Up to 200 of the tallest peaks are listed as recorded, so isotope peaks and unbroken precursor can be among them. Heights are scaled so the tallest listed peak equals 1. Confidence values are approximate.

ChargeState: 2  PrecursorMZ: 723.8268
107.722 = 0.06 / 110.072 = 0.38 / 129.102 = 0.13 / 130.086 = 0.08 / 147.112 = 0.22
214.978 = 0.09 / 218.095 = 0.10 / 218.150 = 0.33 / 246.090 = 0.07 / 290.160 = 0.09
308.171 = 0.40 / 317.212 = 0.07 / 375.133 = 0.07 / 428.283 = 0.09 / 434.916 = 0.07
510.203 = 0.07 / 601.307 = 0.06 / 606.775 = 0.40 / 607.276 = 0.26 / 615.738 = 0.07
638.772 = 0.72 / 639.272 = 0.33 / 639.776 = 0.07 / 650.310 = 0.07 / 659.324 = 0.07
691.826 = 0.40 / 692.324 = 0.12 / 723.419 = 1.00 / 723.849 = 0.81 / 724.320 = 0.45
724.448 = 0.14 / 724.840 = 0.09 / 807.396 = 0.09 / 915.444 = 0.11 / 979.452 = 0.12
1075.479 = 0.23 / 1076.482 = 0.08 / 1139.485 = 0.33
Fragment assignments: y1 = 147.112, y2 = 218.150, y3 = 317.212, y8 = 807.396, y10 = 979.452, y11 = 1139.485, y12^2+ = 638.772, b3 = 308.171, y1-18 = 129.102, y1-17 = 130.086, y11-64 = 1075.479, y12-64^2+ = 606.775, b3-18 = 290.160, parent-64^2+ = 691.826, Imm-H = 110.072, y12-64^2+ M+1 = 607.276, y12^2+ M+1 = 639.272, y12^2+ M+2 = 639.776, parent-64^2+ M+1 = 692.324, y11-64 M+1 = 1076.482
Candidates: {"AVHC(cam)GDTGM(ox)GQVAK": "very strong"}
Mods: carbamidomethylation on C4 and oxidation on M9 | Error: -0.1 ppm | Explained intensity: 58% | Precursor neutral mass: 1445.639 Da | Order taken from the database: A1-V2, G5-D6, T7-Q11

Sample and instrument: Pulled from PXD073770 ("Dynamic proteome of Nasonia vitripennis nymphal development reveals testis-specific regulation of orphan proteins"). The sample is from Nasonia vitripennis. The digesting enzyme was trypsin. Spectra from Q Exactive HF.